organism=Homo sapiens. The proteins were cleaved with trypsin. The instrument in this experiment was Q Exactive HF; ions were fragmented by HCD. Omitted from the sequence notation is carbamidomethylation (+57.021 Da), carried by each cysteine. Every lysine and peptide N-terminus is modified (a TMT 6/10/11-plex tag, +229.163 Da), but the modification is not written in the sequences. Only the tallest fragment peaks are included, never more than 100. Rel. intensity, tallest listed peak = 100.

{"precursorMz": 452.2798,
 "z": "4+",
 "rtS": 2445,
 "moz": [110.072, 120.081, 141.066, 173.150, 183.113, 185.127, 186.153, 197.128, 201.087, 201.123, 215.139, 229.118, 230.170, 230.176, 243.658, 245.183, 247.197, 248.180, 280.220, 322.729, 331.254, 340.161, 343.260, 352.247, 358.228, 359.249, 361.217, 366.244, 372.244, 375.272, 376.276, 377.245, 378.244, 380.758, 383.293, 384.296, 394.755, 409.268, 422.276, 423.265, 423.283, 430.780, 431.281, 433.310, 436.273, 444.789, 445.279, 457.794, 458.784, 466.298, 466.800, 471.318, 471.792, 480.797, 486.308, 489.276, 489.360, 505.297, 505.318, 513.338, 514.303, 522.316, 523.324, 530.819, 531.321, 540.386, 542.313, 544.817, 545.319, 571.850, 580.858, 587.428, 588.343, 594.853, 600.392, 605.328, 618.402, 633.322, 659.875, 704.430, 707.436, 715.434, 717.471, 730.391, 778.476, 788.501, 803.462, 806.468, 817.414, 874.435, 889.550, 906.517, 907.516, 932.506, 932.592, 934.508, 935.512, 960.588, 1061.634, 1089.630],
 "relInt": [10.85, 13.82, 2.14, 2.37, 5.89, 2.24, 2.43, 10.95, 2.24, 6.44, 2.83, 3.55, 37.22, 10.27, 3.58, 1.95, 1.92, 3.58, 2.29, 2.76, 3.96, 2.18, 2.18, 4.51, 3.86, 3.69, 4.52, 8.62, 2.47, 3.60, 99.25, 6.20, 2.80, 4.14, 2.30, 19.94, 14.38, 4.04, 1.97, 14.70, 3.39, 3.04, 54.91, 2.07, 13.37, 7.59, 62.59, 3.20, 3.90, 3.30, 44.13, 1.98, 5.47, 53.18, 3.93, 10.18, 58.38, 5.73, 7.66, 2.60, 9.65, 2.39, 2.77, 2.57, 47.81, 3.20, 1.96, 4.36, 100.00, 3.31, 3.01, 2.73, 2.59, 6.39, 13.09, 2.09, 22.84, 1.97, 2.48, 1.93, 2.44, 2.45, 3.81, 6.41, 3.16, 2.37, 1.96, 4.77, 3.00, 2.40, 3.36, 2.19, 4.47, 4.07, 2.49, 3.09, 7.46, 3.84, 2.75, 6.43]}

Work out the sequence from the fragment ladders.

Precursor at m/z 452.2798 and 4+, hence neutral mass 1805.090 Da.

The y series is read from the C-terminus and starts from water plus a proton (19.018):
y1 376.276: +357.258 = K(+229.16)
y2 489.360: +113.084 = L/I
y3 618.402: +129.042 = E
y4 717.471: +99.069 = V
Remaining mass between the last y ion and MH+: 1088.63 = a gap that this step does not resolve

b series | from N-terminus | start H+ (1.007):
b1 587.428: +586.421 = K(+229.16) with the terminal +229.16
b ion 788.501: +201.073 = a mass that would fit N + S
b ion 889.550: +101.049 = T
b ion 960.588: +71.038 = A
b ion 1089.630: +129.042 = E

These steps get as far as K{201.073}TAEVELK, leaving the gaps open. Read L as L or I.

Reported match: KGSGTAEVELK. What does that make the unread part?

- GSG: calculated 201.075, observed 201.073
Peptide mass: 1805.087 Da (calculated).

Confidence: 0.99
Peak assignments: 201.09 = int(AE), 201.12 = int(EV-CO), 229.12 = int(EV), 230.17 = tag ion, 245.18 = y2++, 322.73 = b2++, 359.25 = y1-NH3, 366.24 = b3++, 376.28 = y1, 394.76 = b4++, 436.27 = b5-H2O++, 445.28 = b5++, 471.79 = b6-H2O++, 480.80 = b6++, 489.36 = y2, 545.32 = b7++, 587.43 = b1, 594.85 = b8++, 600.39 = y3-H2O, 618.40 = y3, 717.47 = y4, 788.50 = b4, 889.55 = b5, 932.59 = a6, 960.59 = b6, 1061.63 = a7, 1089.63 = b7